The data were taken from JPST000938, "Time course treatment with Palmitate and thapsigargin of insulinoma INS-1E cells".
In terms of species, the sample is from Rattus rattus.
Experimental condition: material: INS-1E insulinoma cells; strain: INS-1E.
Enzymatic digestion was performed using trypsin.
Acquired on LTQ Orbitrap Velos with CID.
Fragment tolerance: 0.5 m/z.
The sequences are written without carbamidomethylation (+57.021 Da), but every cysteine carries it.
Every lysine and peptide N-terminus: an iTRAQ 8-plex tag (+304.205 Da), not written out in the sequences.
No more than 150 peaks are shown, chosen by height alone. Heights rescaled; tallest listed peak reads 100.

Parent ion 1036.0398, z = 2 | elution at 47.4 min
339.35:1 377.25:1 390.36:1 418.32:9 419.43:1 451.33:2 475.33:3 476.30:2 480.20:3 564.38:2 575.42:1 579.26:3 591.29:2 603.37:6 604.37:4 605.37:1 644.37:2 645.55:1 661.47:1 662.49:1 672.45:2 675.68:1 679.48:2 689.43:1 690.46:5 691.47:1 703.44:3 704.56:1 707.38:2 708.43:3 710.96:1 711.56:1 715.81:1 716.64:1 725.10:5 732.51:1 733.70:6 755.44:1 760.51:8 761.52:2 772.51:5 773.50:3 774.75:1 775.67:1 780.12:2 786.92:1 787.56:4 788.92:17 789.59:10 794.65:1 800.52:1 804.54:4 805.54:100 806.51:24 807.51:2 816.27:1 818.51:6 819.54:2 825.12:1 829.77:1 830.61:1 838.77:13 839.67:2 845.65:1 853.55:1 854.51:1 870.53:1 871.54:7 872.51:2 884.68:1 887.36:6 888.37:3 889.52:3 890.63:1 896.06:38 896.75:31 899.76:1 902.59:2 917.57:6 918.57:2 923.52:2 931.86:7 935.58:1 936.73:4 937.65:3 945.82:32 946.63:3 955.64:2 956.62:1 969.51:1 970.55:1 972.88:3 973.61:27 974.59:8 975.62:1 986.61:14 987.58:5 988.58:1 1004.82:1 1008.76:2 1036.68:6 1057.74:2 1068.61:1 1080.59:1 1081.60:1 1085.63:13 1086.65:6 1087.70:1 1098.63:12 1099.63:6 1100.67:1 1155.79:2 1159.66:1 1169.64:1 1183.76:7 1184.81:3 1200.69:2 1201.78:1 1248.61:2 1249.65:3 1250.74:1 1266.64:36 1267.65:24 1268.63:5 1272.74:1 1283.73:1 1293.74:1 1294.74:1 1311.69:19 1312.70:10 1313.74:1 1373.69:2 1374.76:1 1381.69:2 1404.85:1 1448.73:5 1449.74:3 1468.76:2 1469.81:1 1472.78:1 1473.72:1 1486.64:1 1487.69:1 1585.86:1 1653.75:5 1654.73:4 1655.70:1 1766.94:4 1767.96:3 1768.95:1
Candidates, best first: {"LGQSDPAPLQHQVDVY": "secure"}
PTMs: only the fixed ones
Chemical formula: C85[13C]7H143N24[15N]O29
Precursor mass error: -1.8 ppm
Share of listed intensity explained: 60%
Bonds covered: 13 of 15
Measured neutral mass: 2070.065 Da
Cleavage: one end was not made by the enzyme
Order not fixed by the main ion series: P6-A7, P8-L9
Fragment annotation: 760.51 y(6) | 1098.63 y(9) | 1266.64 y(11) | 418.32 b(1) | 475.33 b(2) | 603.37 b(3) | 690.46 b(4) | 805.54 b(5) | 973.61 b(7) | 1183.76 b(9) | 1311.69 b(10) | 1448.73 b(11) | 788.92 b(12)^2+ | 838.77 b(13)^2+ | 896.06 b(14)^2+ | 945.82 b(15)^2+ | 871.54 y(7)-NH3 | 1249.65 y(11)-NH3 | 818.51 y(15)-H2O^2+ | 787.56 b(5)-H2O | 955.64 b(7)-H2O | 419.43 b(1) isotope | 691.47 b(4) isotope | 761.52 y(6) isotope | 806.51 b(5) isotope | 872.51 y(7)-NH3 isotope | 974.59 b(7) isotope | 1099.63 y(9) isotope | 1184.81 b(9) isotope | 1250.74 y(11)-NH3 isotope | 1267.65 y(11) isotope | 1312.70 b(10) isotope | 1449.74 b(11) isotope